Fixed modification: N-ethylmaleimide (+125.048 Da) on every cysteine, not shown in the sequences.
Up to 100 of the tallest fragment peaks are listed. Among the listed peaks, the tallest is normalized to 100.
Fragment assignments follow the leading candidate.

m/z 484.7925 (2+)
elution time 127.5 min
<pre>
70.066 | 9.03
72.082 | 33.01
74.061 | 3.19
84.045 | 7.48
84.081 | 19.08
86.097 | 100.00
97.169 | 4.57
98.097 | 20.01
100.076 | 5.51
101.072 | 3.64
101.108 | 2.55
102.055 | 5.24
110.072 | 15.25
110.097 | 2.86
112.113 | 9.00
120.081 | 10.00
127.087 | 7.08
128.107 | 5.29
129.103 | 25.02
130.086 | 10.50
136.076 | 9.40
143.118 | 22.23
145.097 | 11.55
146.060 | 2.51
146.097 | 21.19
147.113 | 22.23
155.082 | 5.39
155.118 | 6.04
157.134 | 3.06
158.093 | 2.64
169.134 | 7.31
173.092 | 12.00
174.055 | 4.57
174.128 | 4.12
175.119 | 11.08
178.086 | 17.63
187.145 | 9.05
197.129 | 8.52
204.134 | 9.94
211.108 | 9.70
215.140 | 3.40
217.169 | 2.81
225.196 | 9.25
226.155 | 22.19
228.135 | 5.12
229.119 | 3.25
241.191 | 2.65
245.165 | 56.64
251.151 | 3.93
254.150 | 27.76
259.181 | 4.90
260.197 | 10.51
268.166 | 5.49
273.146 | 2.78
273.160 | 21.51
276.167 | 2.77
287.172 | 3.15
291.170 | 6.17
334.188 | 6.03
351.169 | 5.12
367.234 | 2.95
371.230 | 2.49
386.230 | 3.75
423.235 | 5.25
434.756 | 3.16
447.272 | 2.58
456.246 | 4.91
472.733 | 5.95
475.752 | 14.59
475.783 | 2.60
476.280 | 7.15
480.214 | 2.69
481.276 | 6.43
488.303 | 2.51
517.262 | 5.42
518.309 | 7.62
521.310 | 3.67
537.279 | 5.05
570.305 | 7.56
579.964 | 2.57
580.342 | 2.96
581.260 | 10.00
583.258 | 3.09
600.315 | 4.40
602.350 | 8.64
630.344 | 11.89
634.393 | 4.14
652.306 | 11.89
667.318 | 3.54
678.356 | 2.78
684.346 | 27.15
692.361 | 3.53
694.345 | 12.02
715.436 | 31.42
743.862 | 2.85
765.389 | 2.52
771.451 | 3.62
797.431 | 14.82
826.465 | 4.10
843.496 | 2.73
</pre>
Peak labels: imm V (72.08), imm E-H2O (84.05), imm K-NH3 (84.08), imm L/I (86.10), a1+ (98.10), imm Q (101.07), imm K (101.11), imm E (102.06), y1-H2O+ (129.10), y1-NH3+ (130.09), y1+ (147.11), a2+ (226.16), b2+ (254.15), y2+ (260.20), b3+ (367.23), y3-H2O+ (371.23), int LNVE (456.25), parent-H2O++ (475.78), parent-NH3++ (476.28), b4+ (481.28), y4+ (488.30), b5+ (580.34), y5+ (602.35), b6-NH3+ (692.36), y6+ (715.44), y7-NH3+ (826.47), y7+ (843.50)
Top candidate: [Delta:H(2)C(2)]-VQLNVELK, probability 0.90
Mods: an acetaldehyde adduct on the N-terminus
Calculated monoisotopic mass: 967.5702 Da
Error: +0.2 ppm
Explained intensity: 40%
Bonds covered: 7 of 7
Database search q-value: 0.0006
Protein match: Staphylococcal nuclease domain-containing protein 1 (Tudor-SN, Q9W0S7)
Location: 844-851
Species: Drosophila melanogaster
Precursor neutral mass: 967.570 Da
Stretches of unproven order: none

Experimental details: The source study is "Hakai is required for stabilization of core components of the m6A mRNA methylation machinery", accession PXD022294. Biological source: Drosophila melanogaster. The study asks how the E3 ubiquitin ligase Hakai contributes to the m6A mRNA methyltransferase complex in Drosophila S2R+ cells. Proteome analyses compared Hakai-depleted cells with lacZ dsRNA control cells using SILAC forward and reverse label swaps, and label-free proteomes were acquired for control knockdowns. Experimental condition: strain: S2R+; material: cells; genotype: control knockdown (lacZ dsRNA). The proteins had been digested by trypsin. Fragment spectra were generated by HCD and measured on Q Exactive Plus.